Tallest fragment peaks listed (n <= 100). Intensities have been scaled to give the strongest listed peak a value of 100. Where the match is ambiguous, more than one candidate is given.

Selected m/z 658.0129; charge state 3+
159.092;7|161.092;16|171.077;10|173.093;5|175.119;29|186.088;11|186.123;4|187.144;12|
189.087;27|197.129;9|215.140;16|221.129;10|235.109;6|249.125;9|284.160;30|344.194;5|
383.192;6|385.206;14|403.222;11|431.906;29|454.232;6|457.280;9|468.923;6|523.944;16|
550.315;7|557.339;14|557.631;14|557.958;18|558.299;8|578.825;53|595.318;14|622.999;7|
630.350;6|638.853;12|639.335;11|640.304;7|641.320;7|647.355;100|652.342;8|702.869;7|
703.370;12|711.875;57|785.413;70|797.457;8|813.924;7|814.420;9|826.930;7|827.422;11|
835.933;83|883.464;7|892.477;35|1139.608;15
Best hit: STLTFEHGGEVTRPLATR
Match probability: 99%
PTMs: none
Chemical formula: C85H138N26O28
Calculated monoisotopic mass: 1971.0174 Da
Precursor error: -0.3 ppm
Matched intensity: 78%
Neutral mass: 1971.017 Da
Explained peaks: y1 at 175.12 | y5 at 557.34 | y8++ at 457.28 | y10++ at 550.32 | y11++ at 578.83 | y12++ at 647.36 | y13++ at 711.88 | y14++ at 785.41 | y15++ at 835.93 | y16++ at 892.48 | y16+++ at 595.32 | b2 at 189.09 | b4 at 403.22 | y7-NH3 at 797.46 | y11-NH3 at 1139.61 | y13-H2O++ at 702.87 | y15-H2O++ at 826.93 | y15-NH3++ at 827.42 | y16-H2O++ at 883.46 | b2-H2O at 171.08 | b3-H2O at 284.16 | b4-H2O at 385.21 | a2 at 161.09 | parent-NH3+++ at 652.34 | int AT at 173.09 | int TL-CO at 187.14 | int TL-H2O at 197.13 | int TL at 215.14 | int TF-CO at 221.13 | int TF at 249.13 | y13-H2O++ 13C at 703.37

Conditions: The biological source of the sample is Cupriavidus metallidurans CH34. The sample: medium: Tris-buffered mineral salt medium with sodium gluconate. Cleaved with trypsin. The mass spectrometer used was Orbitrap Exploris 480, with HCD as the fragmentation method.